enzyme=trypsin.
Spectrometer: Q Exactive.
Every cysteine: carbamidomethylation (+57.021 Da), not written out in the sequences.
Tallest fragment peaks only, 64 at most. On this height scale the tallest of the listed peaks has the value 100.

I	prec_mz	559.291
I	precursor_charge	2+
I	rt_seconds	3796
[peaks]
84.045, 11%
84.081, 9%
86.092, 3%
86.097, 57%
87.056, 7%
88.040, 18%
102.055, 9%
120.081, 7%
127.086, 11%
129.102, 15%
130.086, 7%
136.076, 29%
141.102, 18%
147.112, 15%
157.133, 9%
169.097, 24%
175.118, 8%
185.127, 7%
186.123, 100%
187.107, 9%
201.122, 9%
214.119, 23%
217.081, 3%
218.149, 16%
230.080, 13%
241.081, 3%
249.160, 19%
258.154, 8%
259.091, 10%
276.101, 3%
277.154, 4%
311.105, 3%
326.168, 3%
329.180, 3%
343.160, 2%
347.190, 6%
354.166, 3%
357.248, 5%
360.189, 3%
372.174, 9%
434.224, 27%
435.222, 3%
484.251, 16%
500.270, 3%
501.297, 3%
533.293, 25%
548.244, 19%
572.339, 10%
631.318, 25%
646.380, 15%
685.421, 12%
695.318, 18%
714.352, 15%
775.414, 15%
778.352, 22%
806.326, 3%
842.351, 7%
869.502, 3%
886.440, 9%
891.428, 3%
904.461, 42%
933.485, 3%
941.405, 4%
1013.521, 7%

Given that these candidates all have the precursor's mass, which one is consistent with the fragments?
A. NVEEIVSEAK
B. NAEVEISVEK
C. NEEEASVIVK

A, sequence NVEEIVSEAK. b and y ions matched: 10 for A, 1 for B and 1 for C.

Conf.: 0.99
Fragment ions: immonium E-H2O at 84.045, immonium K-NH3 at 84.081, immonium L/I at 86.097, a1+ at 87.056, immonium E at 102.055, y1-H2O+ at 129.102, y1-NH3+ at 130.086, y1+ at 147.112, int(VS-H2O) at 169.097, a2+ at 186.123, int(VS) at 187.107, y2-NH3+ at 201.122, b2+ at 214.119, int(SE) at 217.081, y2+ at 218.149, int(EE-H2O) at 241.081, int(EE) at 259.091, y3-H2O+ at 329.180, b3+ at 343.160, y3+ at 347.190, int(EEI-H2O) at 354.166, int(EEI) at 372.174, y4+ at 434.224, y5+ at 533.293, y6+ at 646.380, y7+ at 775.414, y8-H2O+ at 886.440, y8+ at 904.461